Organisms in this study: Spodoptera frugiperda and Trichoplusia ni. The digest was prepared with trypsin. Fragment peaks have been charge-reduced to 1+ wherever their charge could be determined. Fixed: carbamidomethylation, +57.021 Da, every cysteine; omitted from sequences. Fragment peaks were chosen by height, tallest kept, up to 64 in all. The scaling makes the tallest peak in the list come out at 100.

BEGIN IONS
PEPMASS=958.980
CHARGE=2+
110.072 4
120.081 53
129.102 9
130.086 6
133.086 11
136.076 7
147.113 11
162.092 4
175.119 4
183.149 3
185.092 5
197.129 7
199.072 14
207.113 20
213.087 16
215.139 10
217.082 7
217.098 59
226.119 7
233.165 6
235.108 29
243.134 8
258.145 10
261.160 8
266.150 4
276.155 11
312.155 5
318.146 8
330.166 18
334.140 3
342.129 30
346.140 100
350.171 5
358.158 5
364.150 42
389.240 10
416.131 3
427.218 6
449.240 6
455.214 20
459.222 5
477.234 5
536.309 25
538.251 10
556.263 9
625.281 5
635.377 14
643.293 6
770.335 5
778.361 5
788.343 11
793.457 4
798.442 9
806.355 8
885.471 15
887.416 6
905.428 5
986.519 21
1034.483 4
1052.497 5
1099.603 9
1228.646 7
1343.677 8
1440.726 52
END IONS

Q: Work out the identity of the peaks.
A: 147.11 is y1 +K | 276.16 is y2 +E | 389.24 is y3 +L | 536.31 is y4 +F | 635.38 is y5 +V | 798.44 is y6 +Y | 885.47 is y7 +S | 986.52 is y8 +T | 1099.60 is y9 +L | 1228.65 is y10 +E | 1343.68 is y11 +D | 1440.73 is y12 +P | 235.11 is b2 +FS | 364.15 is b3 +E | 477.23 is b4 +L | 129.10 is y1-18 | 130.09 is y1-17 | 258.15 is y2-18 | 217.10 is b2-18 | 346.14 is b3-18 | 459.22 is b4-18 | 207.11 is a2 | 449.24 is a4 | 185.09 is int PD-28 | 197.13 is int LT-18 | 199.07 is int SE-18 | 213.09 is int PD | 215.14 is int LT | 217.08 is int SE | 233.17 is int FL-28 | 243.13 is int EL | 261.16 is int FL | 312.16 is int SEL-18 | 330.17 is int SEL | 342.13 is int PDE | 350.17 is int SYV | 427.22 is int SELP | 455.21 is int ELPD | 556.26 is int PDELT | 643.29 is int PDELTS | 120.08 is immonium F | 136.08 is immonium Y

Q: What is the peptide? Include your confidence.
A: FSELPDELTSYVFLEK (prob. 99%)

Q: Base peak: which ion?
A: For m/z 346.140, the assignment is b3-18: the first 3 residues (FSE), charge 1+ after loss of water.

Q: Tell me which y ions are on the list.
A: y1, y2, y3, y4, y5, y6, y7, y8, y9, y10, y11 and y12.

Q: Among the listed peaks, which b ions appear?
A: b2, b3 and b4.